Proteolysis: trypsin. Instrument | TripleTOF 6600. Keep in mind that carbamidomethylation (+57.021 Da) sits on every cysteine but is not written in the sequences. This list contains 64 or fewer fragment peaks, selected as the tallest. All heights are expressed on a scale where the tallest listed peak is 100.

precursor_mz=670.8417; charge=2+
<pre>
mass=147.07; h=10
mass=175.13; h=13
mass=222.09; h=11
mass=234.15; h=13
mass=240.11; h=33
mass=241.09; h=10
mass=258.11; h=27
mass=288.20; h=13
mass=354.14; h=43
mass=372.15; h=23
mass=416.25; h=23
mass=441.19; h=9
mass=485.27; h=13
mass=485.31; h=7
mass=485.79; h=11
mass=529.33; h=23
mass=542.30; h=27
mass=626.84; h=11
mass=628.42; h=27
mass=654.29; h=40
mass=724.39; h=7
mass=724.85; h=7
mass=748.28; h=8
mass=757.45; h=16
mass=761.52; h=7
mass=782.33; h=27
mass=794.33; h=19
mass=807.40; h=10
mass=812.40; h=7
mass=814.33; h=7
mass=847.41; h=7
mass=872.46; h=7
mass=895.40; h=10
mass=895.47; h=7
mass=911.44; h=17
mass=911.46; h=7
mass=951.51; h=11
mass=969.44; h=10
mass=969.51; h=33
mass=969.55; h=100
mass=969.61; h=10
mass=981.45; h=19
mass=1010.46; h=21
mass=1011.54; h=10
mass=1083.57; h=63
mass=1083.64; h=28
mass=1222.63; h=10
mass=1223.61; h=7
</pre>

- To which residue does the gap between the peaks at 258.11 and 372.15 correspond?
  The gap comes to 114.04. The residue that fits is asparagine (N), residue mass 114.04.

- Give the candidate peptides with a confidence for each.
  EQNPDEVIQIR (firm, 99%)

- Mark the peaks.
  y(8)	969.55
y(9)	1083.57
b(3)-H2O	354.14
y(5)	628.42
b(2)	258.11
y(9)++	542.30
b(3)	372.15
y(3)	416.25
b(7)-H2O	794.33
y(6)	757.45
y(8)++	485.27
y(2)	288.20
b(2)-NH3	241.09

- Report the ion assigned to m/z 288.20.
  The ion at m/z 288.20 is y(2), corresponding to the last 2 residues (IR), charge 1+.

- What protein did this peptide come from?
  Death domain protein (X801_03375, A0A1S8X201), residues 372 to 382; number of other genes with the same peptide: 1.

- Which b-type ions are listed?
  b2 and b3.

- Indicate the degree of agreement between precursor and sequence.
  Referenced to the computed m/z of 670.8439, the error is -3.2 ppm.